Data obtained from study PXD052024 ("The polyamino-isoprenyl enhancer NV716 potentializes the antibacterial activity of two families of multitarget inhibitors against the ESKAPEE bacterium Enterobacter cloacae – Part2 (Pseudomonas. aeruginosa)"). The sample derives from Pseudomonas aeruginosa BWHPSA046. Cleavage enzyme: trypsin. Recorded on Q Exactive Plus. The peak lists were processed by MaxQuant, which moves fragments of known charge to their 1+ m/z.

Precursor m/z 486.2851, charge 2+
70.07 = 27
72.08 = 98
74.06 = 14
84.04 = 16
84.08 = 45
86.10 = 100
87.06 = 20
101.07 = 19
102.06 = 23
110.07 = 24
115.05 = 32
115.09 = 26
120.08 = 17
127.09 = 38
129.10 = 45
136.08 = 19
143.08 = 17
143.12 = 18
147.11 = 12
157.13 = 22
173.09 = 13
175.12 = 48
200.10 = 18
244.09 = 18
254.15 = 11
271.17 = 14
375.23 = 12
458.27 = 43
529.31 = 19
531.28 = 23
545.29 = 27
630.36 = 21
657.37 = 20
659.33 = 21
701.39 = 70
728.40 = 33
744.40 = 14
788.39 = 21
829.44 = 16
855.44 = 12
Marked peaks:
72.08	Imm-V
175.12	y1
254.15	b2-NH3
271.17	b2
531.28	y5
630.36	y6
701.39	y7
Sequence: VK[Carbamyl]AVVDAAR
Estimated probability: 75%
Close rivals: [Carbamyl]-VKAVVDAAR (10%); something else (15%)
Too few site-determining ions to place the modification firmly.
Protein match: 4-hydroxy-3-methylbut-2-en-1-yl diphosphate synthase (flavodoxin) (ispG, Q9HXJ4) | Location: 120-128 | Species: Pseudomonas aeruginosa | Precursor neutral mass: 970.556 Da